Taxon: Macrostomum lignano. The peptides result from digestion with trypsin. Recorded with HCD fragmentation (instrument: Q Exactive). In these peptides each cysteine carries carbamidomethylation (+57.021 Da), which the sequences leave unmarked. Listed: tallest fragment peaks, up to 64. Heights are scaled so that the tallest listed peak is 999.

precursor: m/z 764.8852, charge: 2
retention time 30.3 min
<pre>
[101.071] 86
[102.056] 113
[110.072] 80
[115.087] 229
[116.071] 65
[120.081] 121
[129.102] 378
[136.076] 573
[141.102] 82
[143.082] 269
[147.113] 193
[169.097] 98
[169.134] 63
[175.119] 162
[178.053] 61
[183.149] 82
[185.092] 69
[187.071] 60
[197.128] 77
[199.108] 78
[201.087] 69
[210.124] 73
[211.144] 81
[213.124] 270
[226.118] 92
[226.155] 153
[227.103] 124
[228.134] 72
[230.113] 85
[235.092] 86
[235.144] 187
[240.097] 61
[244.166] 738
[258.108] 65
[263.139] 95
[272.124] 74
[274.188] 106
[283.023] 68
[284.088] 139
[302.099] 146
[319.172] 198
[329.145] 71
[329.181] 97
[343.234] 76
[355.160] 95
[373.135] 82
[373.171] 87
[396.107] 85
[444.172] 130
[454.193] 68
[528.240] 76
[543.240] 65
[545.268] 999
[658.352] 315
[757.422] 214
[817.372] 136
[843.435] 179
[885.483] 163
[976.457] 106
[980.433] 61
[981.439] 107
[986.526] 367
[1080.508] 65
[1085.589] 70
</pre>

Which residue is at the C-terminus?
Arginine, written R.

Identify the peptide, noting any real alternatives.
AAEGDVTQVIPESGR - 0.99

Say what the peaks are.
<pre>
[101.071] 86 [imm(Q)]
[102.056] 113 [imm(E)]
[110.072] 80 [unknown]
[115.087] 229 [a2]
[116.071] 65 [unknown]
[120.081] 121 [unknown]
[129.102] 378 [unknown]
[136.076] 573 [unknown]
[141.102] 82 [unknown]
[143.082] 269 [b2]
[147.113] 193 [unknown]
[169.097] 98 [unknown]
[169.134] 63 [unknown]
[175.119] 162 [y1]
[178.053] 61 [unknown]
[183.149] 82 [unknown]
[185.092] 69 [unknown]
[187.071] 60 [unknown]
[197.128] 77 [unknown]
[199.108] 78 [unknown]
[201.087] 69 [unknown]
[210.124] 73 [unknown]
[211.144] 81 [unknown]
[213.124] 270 [unknown]
[226.118] 92 [unknown]
[226.155] 153 [unknown]
[227.103] 124 [unknown]
[228.134] 72 [unknown]
[230.113] 85 [unknown]
[235.092] 86 [unknown]
[235.144] 187 [unknown]
[240.097] 61 [internal AEG-H2O]
[244.166] 738 [unknown]
[258.108] 65 [internal AEG]
[263.139] 95 [unknown]
[272.124] 74 [b3]
[274.188] 106 [unknown]
[283.023] 68 [unknown]
[284.088] 139 [internal EGD-H2O]
[302.099] 146 [internal EGD]
[319.172] 198 [y3]
[329.145] 71 [b4]
[329.181] 97 [internal VTQ]
[343.234] 76 [unknown]
[355.160] 95 [unknown]
[373.135] 82 [internal AEGD]
[373.171] 87 [internal GDVT]
[396.107] 85 [unknown]
[444.172] 130 [b5]
[454.193] 68 [unknown]
[528.240] 76 [y5-NH3]
[543.240] 65 [b6]
[545.268] 999 [y5]
[658.352] 315 [y6]
[757.422] 214 [y7]
[817.372] 136 [unknown]
[843.435] 179 [unknown]
[885.483] 163 [y8]
[976.457] 106 [unknown]
[980.433] 61 [unknown]
[981.439] 107 [unknown]
[986.526] 367 [y9]
[1080.508] 65 [unknown]
[1085.589] 70 [y10]
</pre>

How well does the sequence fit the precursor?
Taking 764.8837 as the calculated m/z, the error equals +1.9 ppm.

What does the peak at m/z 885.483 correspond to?
The peak at m/z 885.483 is y8: the last 8 residues (QVIPESGR), charge 1+.